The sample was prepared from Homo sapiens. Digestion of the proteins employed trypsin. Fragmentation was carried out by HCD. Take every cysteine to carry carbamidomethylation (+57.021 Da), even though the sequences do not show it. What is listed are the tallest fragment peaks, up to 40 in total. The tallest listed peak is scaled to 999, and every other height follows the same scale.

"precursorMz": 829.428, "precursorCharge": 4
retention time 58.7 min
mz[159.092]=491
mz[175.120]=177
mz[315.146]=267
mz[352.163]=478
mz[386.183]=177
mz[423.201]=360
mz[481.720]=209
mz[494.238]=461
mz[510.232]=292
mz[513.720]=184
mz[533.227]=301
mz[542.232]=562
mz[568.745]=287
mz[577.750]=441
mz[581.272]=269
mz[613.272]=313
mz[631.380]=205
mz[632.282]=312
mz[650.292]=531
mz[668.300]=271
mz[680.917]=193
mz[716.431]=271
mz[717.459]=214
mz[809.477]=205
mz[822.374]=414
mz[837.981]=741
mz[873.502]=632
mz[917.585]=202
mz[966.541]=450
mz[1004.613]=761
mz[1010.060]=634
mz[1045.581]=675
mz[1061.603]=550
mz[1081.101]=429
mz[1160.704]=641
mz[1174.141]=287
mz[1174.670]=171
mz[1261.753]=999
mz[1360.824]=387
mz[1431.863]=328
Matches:
  DVHAASSPGM[Oxidation]GGAAASWAGWAVTGVSSLTSKLIR (0.99)
Intensity explained: 88%
Bonds covered: 23 of 33
From protein: N-terminal kinase-like protein (SCYL1, Q96KG9)
Protein positions: 553-586
Species: Homo sapiens
Precursor neutral mass: 3313.683 Da
Annotation: {"175.120": "y1", "717.459": "y6", "917.585": "y8", "1004.613": "y9", "1160.704": "y11", "1261.753": "y12", "631.380": "y12^2+", "1360.824": "y13", "680.917": "y13^2+", "1431.863": "y14", "716.431": "y14^2+", "809.477": "y15^2+", "837.981": "y16^2+", "873.502": "y17^2+", "966.541": "y18^2+", "1010.060": "y19^2+", "1045.581": "y20^2+", "1081.101": "y21^2+", "352.163": "b3", "423.201": "b4", "494.238": "b5", "581.272": "b6", "668.300": "b7", "822.374": "b9", "513.720": "b11^2+", "542.232": "b12^2+", "577.750": "b13^2+", "613.272": "b14^2+", "650.292": "b7-H2O", "533.227": "b12-H2O^2+", "568.745": "b13-H2O^2+", "315.146": "internal WAG", "386.183": "internal AGWA", "159.092": "imm. W"}